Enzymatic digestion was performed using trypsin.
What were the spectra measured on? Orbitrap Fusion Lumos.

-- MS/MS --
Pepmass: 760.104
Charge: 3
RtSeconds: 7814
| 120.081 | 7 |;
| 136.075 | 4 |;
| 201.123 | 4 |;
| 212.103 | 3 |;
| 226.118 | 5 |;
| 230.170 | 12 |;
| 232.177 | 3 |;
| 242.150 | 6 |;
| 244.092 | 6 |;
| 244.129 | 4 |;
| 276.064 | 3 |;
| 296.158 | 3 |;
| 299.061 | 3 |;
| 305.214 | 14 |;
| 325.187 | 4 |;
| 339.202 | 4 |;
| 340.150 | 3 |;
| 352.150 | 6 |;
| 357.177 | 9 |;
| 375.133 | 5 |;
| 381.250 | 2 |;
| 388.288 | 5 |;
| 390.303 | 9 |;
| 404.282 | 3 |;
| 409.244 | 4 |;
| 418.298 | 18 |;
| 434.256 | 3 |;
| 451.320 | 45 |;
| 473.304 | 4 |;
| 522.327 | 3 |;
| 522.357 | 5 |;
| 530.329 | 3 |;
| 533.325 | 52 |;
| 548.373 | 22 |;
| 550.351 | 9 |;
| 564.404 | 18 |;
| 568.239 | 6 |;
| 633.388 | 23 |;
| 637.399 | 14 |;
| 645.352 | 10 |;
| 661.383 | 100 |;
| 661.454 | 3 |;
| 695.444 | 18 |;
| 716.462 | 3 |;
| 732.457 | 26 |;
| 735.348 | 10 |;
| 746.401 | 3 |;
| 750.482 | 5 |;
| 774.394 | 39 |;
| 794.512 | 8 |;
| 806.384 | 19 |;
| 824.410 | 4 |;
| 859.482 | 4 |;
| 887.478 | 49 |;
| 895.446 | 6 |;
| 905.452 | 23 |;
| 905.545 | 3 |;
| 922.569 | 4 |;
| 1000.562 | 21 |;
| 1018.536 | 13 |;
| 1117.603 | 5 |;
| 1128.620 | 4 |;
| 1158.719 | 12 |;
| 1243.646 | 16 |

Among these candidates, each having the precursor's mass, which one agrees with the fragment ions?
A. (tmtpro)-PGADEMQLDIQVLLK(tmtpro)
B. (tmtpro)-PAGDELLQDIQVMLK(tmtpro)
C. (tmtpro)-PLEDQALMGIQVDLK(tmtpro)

It's B: (tmtpro)-PAGDELLQDIQVMLK(tmtpro).

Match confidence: 99%
Peaks accounted for:
int(AGD) 244.092
whole tag 305.214
int(LQD) 357.177
y1 451.320
b2 473.304
b3 530.329
y2 564.404
b4 645.352
y3 695.444
a5 746.401
b5 774.394
y4 794.512
a6 859.482
b6 887.478
y5-NH3 905.545
y5 922.569
b7 1000.562
b8 1128.620
b9 1243.646